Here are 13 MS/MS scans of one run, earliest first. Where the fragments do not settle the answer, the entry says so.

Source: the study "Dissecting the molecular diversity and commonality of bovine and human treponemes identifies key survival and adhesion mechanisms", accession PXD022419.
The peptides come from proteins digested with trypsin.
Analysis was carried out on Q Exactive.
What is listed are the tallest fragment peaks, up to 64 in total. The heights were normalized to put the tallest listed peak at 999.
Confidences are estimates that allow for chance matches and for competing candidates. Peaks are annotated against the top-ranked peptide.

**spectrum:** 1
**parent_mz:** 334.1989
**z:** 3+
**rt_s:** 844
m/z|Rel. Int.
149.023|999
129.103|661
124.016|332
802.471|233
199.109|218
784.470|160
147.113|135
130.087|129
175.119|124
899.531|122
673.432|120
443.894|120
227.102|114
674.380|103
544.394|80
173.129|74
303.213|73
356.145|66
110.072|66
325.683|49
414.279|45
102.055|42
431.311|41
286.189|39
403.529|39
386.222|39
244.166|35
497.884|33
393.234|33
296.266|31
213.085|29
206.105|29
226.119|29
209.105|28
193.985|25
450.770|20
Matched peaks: 147.113 is y1, 303.213 is y2, 431.311 is y3, 544.394 is y4, 673.432 is y5, 802.471 is y6, 899.531 is y7, 199.109 is b2, 129.103 is y1-18, 130.087 is y1-17, 286.189 is y2-17, 414.279 is y3-17, 784.470 is y6-18, 393.234 is y6-17^2, 356.145 is int(PEE), 102.055 is imm E
Top hit: TPEELKRK
Confidence: very strong
Mods: none | Bond coverage: 7 of 7 | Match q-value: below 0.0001 | Stretches of unproven order: none

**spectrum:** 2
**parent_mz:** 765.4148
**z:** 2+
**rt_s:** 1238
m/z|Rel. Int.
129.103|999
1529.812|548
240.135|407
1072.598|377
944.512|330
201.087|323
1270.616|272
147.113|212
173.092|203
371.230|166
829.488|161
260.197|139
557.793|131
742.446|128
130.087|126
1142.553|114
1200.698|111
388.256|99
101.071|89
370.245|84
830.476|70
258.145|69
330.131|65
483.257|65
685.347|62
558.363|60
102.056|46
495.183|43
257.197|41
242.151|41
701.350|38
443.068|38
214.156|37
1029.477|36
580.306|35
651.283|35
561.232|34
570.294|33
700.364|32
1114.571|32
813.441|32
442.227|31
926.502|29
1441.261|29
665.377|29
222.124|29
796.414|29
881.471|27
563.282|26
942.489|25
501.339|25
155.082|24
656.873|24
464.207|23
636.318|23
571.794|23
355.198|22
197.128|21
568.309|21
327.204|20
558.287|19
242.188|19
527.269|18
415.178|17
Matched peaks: 147.113 is y1, 260.197 is y2, 388.256 is y3, 501.339 is y4, 558.363 is y5, 742.446 is y7, 829.488 is y8, 944.512 is y9, 1072.598 is y10, 1200.698 is y11, 665.377 is y12^2, 201.087 is b2, 330.131 is b3, 701.350 is b6, 1029.477 is b10, 1142.553 is b11, 571.794 is b11^2, 1270.616 is b12, 129.103 is y1-18, 130.087 is y1-17, 242.188 is y2-18, 370.245 is y3-18, 371.230 is y3-17, 926.502 is y9-18, 568.309 is b5-18, 563.282 is b11-17^2, 173.092 is a2, 1114.571 is a11, 1529.812 is precursor, 214.156 is int(IQ-28), 240.135 is int(EK-18), 242.151 is int(IQ), 257.197 is int(KK), 258.145 is int(EK), 355.198 is int(PSGI), 483.257 is int(PSGIQ), 101.071 is imm Q, 102.056 is imm E
Top hit: AEEKKDSPSGIQIK
Confidence: very strong
Mods: none | Bond coverage: 11 of 13 | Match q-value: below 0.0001 | Stretches of unproven order: A1-E2, P8-S9

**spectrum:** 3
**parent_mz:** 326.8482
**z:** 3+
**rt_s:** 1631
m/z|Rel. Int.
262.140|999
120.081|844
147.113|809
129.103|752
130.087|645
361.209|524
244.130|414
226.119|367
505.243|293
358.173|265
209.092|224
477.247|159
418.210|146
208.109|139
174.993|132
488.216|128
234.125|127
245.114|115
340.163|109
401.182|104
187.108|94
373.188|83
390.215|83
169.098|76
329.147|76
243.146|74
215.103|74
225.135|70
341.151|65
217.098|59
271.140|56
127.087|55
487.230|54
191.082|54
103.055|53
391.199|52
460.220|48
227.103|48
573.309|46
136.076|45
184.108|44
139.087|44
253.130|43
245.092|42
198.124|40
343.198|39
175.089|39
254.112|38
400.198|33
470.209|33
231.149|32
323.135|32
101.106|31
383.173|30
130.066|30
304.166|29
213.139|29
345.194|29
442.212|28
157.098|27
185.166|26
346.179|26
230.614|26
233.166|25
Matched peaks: 147.113 is y1, 262.140 is y2, 361.209 is y3, 244.130 is b2, 358.173 is b3, 505.243 is b4, 129.103 is y1-18, 130.087 is y1-17, 245.114 is y2-17, 343.198 is y3-18, 226.119 is b2-18, 227.103 is b2-17, 340.163 is b3-18, 487.230 is b4-18, 488.216 is b4-17, 477.247 is a4, 187.108 is int(VD-28), 215.103 is int(VD), 243.146 is int(KN), 390.215 is int(KNF), 101.106 is imm K, 120.081 is imm F
Top hit: DKNFIVDK
Confidence: very strong
Mods: none | Bond coverage: 6 of 7 | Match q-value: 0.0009 | Stretches of unproven order: D1-K2

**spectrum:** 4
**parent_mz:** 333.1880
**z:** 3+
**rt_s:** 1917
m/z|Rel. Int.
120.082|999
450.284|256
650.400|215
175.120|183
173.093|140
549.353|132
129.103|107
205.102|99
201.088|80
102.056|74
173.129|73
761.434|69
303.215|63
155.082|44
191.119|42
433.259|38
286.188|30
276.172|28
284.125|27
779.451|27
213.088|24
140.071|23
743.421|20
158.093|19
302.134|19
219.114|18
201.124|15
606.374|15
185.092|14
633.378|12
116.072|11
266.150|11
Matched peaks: 175.120 is y1, 303.215 is y2, 450.284 is y3, 549.353 is y4, 650.400 is y5, 779.451 is y6, 219.114 is b2, 158.093 is y1-17, 286.188 is y2-17, 433.259 is y3-17, 633.378 is y5-17, 761.434 is y6-18, 191.119 is a2, 173.093 is int(AE-28), 173.129 is int(TV-28), 201.088 is int(AE), 201.124 is int(TV), 276.172 is int(FK), 284.125 is int(AET-18), 302.134 is int(AET), 102.056 is imm E, 120.082 is imm F
Top hit: FAETVFKR
Confidence: very strong
Mods: none | Bond coverage: 6 of 7 | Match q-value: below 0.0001 | Stretches of unproven order: F1-A2

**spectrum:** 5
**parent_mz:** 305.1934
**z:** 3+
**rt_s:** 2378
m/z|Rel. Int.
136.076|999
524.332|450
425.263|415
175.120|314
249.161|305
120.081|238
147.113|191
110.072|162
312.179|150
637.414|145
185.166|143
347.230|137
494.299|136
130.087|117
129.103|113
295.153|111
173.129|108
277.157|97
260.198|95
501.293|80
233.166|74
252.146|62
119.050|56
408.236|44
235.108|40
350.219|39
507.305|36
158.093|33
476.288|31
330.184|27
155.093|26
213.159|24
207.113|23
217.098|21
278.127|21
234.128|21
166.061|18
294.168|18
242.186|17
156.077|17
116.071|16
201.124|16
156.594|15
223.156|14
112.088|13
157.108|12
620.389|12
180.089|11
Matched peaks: 175.120 is y1, 312.179 is y2, 156.594 is y2^2, 425.263 is y3, 524.332 is y4, 637.414 is y5, 277.157 is b2, 157.108 is y1-18, 158.093 is y1-17, 294.168 is y2-18, 295.153 is y2-17, 408.236 is y3-17, 507.305 is y4-17, 620.389 is y5-17, 249.161 is a2, 185.166 is int(LV-28), 213.159 is int(LV), 350.219 is int(VLH), 110.072 is imm H, 112.088 is imm R-17, 136.076 is imm Y
Top hit: LYLVLHR
Confidence: very strong
Mods: none | Bond coverage: 5 of 6 | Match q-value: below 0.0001 | Stretches of unproven order: L1-Y2

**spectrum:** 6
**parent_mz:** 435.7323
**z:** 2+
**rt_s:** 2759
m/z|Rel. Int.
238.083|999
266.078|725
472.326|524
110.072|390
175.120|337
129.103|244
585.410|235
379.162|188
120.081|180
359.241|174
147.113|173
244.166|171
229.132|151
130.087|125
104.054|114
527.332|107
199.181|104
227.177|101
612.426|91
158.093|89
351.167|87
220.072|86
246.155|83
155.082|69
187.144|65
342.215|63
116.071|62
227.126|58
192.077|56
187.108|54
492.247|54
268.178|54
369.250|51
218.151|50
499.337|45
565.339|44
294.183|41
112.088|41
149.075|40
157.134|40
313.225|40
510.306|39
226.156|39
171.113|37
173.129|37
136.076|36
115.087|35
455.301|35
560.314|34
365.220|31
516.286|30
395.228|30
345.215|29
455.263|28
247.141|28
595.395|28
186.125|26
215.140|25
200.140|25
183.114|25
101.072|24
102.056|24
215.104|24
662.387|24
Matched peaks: 147.113 is y1, 218.151 is y2, 365.220 is y3, 129.103 is y1-18, 130.087 is y1-17, 200.140 is y2-18, 101.072 is imm Q, 104.054 is imm M, 120.081 is imm F
Top hit: MQVFFAK
Confidence: strong
Mods: none | Bond coverage: 3 of 6 | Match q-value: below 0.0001 | Stretches of unproven order: M1-F4

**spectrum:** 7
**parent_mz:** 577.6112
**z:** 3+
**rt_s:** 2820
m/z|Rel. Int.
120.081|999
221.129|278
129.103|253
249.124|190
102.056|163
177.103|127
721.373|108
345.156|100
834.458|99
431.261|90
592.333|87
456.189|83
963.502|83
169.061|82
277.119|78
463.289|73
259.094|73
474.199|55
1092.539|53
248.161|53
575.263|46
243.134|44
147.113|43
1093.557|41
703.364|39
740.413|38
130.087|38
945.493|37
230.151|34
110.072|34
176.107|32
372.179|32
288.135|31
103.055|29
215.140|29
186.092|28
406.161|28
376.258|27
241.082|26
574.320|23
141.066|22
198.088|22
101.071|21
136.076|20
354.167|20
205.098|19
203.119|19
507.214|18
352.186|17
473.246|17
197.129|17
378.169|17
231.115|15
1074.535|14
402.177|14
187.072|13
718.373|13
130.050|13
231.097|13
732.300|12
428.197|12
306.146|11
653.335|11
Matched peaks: 147.113 is y1, 248.161 is y2, 376.258 is y3, 463.289 is y4, 592.333 is y5, 721.373 is y6, 834.458 is y7, 963.502 is y8, 1092.539 is y9, 187.072 is b2, 129.103 is y1-18, 130.087 is y1-17, 230.151 is y2-18, 574.320 is y5-18, 703.364 is y6-18, 352.186 is y6-18^2, 945.493 is y8-18, 473.246 is y8-18^2, 1074.535 is y9-18, 169.061 is b2-18, 474.199 is b5-18, 102.056 is a1, 177.103 is int(GF-28), 205.098 is int(GF), 215.140 is int(EL-28), 221.129 is int(FT-28), 231.097 is int(EE-28), 231.115 is int(FT-18), 241.082 is int(EE-18), 243.134 is int(EL), 249.124 is int(FT), 259.094 is int(EE), 277.119 is int(FE), 288.135 is int(GFT-18), 306.146 is int(GFT), 354.167 is int(EEL-18), 372.179 is int(EEL), 378.169 is int(TFE), 406.161 is int(FEE), 507.214 is int(TFEE), 120.081 is imm F
Top hit: EGGFTFEELEESKTK
Confidence: very strong
Mods: none | Bond coverage: 10 of 14 | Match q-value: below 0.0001 | Stretches of unproven order: E1-G2, G3-F6

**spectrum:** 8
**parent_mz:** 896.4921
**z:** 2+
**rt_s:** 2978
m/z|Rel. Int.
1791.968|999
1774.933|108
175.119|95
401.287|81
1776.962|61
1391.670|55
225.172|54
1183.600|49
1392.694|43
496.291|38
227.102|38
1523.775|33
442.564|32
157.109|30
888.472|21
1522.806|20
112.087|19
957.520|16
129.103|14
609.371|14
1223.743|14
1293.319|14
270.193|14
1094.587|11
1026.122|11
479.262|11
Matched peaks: 175.119 is y1, 401.287 is y3, 957.520 is y9, 479.262 is y9^2, 1183.600 is y11, 1522.806 is y14, 270.193 is b2, 496.291 is b4, 609.371 is b5, 1391.670 is b13, 157.109 is y1-18, 1791.968 is precursor, 112.087 is imm R-17
Top hit: RLPELPEGANQADILR
Confidence: strong
Mods: none | Bond coverage: 6 of 15 | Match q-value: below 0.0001 | Stretches of unproven order: R1-L2, P3-E4, P6-E7, G8-D13

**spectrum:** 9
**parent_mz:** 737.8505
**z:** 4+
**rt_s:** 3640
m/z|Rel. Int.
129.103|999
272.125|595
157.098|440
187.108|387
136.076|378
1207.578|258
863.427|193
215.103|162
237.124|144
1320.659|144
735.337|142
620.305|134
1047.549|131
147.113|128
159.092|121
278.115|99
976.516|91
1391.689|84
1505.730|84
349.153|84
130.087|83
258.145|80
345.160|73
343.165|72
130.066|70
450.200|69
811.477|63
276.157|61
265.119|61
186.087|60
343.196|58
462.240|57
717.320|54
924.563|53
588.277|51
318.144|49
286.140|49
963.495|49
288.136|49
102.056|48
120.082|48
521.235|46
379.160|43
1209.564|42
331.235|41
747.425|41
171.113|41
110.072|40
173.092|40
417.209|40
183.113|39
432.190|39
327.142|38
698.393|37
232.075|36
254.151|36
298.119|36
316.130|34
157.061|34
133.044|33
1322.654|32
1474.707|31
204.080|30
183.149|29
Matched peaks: 147.113 is y1, 331.235 is y3, 747.425 is y7, 963.495 is y9, 316.130 is b2, 129.103 is y1-18, 130.087 is y1-17, 298.119 is b2-18, 102.056 is a1, 288.136 is a2, 136.076 is imm Y, 159.092 is imm W
Top hit: EWAIKDGDDDKYYDSALSESTLDALK
Confidence: weak

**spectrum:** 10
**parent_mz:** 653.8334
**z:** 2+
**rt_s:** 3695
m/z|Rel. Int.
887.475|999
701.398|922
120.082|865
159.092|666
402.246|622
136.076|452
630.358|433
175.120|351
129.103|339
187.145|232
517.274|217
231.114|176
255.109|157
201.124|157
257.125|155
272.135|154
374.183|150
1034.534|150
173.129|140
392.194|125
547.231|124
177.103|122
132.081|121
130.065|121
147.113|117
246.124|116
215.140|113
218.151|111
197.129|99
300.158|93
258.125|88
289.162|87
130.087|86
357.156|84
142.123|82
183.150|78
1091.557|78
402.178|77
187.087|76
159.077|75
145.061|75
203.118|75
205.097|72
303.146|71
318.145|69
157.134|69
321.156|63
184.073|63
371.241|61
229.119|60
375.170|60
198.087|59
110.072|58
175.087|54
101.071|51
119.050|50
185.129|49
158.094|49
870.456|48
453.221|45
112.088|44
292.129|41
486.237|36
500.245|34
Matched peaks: 175.120 is y1, 289.162 is y2, 402.246 is y3, 517.274 is y4, 630.358 is y5, 701.398 is y6, 887.475 is y7, 1034.534 is y8, 1091.557 is y9, 158.094 is y1-17, 272.135 is y2-17, 500.245 is y4-17, 870.456 is y7-17, 198.087 is b3-18, 255.109 is b4-18, 402.178 is b5-18, 101.071 is a2, 145.061 is int(GS), 157.134 is int(AL-28), 177.103 is int(GF-28), 185.129 is int(AL), 201.124 is int(LD-28), 205.097 is int(GF), 229.119 is int(LD), 258.125 is int(WA), 292.129 is int(SGF), 300.158 is int(ALD), 486.237 is int(WALD), 112.088 is imm R-17, 120.082 is imm F, 159.092 is imm W
Top hit: AGSGFWALDINR
Confidence: very strong
Mods: none | Bond coverage: 9 of 11 | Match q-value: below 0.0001 | Stretches of unproven order: A1-S3

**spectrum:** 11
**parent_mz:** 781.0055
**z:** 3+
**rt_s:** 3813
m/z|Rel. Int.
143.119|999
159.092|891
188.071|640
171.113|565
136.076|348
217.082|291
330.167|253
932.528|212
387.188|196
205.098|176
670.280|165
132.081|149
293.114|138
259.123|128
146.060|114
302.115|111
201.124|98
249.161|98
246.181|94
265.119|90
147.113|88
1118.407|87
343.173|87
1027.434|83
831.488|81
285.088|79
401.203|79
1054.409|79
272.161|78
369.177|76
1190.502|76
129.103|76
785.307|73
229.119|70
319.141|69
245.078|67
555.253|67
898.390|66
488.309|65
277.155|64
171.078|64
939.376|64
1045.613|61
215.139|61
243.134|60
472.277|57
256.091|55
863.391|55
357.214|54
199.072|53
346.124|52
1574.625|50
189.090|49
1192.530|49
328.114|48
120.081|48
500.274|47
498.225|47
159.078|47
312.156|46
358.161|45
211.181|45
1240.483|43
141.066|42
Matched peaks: 205.098 is y1, 319.141 is y2, 171.113 is b2, 272.161 is b3, 387.188 is b4, 500.274 is b5, 302.115 is y2-17, 369.177 is b4-18, 143.119 is a2, 472.277 is a5, 189.090 is int(TD-28), 199.072 is int(TD-18), 201.124 is int(VT), 215.139 is int(EI-28), 217.082 is int(TD), 229.119 is int(DL), 243.134 is int(EI), 249.161 is int(LY-28), 265.119 is int(YE-28), 277.155 is int(LY), 293.114 is int(YE), 312.156 is int(TDL-18), 328.114 is int(DPD), 330.167 is int(TDL), 343.173 is int(DAR), 358.161 is int(EID), 136.076 is imm Y, 159.092 is imm W
Top hit: AVTDLYEIDARDPDDM[Oxidation]ADNW
Confidence: strong
Mods: oxidation on M16 | Bond coverage: 6 of 19 | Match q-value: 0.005 | Stretches of unproven order: A1-V2, Y6-D18
Probable co-eluting peptide: LGTDELTTEILEVK [z=2] - 147.113 is y1, 246.181 is y2, 488.309 is y4, 831.488 is y7, 932.528 is y8, 1045.613 is y9

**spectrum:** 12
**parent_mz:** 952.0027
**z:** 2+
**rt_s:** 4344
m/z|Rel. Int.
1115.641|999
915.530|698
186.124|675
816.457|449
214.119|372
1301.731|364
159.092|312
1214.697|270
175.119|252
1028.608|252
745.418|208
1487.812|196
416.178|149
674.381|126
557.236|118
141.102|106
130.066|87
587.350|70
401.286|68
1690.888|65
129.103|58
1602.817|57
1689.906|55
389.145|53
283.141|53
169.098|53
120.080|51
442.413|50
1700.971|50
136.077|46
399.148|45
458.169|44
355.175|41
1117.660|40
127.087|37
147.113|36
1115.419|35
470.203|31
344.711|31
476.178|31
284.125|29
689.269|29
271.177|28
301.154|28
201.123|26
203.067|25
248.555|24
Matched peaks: 175.119 is y1, 401.286 is y3, 587.350 is y5, 674.381 is y6, 745.418 is y7, 816.457 is y8, 915.530 is y9, 1028.608 is y10, 1115.641 is y11, 1214.697 is y12, 1301.731 is y13, 1487.812 is y14, 1602.817 is y15, 1689.906 is y16, 214.119 is b2, 301.154 is b3, 416.178 is b4, 271.177 is y2-17, 283.141 is b3-18, 284.125 is b3-17, 399.148 is b4-17, 186.124 is a2, 201.123 is int(SI), 203.067 is int(SD), 389.145 is int(SDW), 476.178 is int(SDWS), 159.092 is imm W
Top hit: NVSDWSVSIVAASGEIIR
Confidence: very strong
Mods: none | Bond coverage: 14 of 17 | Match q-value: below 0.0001 | Stretches of unproven order: N1-V2, G14-E15

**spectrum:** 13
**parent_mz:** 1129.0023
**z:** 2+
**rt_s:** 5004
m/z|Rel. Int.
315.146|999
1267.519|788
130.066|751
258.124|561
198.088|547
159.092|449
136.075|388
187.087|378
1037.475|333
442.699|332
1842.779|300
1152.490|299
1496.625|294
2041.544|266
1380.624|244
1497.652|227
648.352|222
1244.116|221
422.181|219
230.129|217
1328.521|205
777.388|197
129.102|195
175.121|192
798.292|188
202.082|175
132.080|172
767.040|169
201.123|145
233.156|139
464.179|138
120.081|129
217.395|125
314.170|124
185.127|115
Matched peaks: 175.121 is y1, 422.181 is y3, 648.352 is y5, 777.388 is y6, 1037.475 is y8, 1152.490 is y9, 1267.519 is y10, 1380.624 is y11, 258.124 is b2, 315.146 is b3, 230.129 is a2, 201.123 is int(LS), 202.082 is int(SN), 464.179 is int(SNFD), 120.081 is imm F, 159.092 is imm W
Top hit: AWGVSNFDIDDMEELLSC[Carbamidomethyl]R
Confidence: very strong
Mods: carbamidomethylation on C18 | Bond coverage: 10 of 18 | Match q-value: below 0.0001 | Stretches of unproven order: A1-W2, V4-D8, M12-E13, S17-C18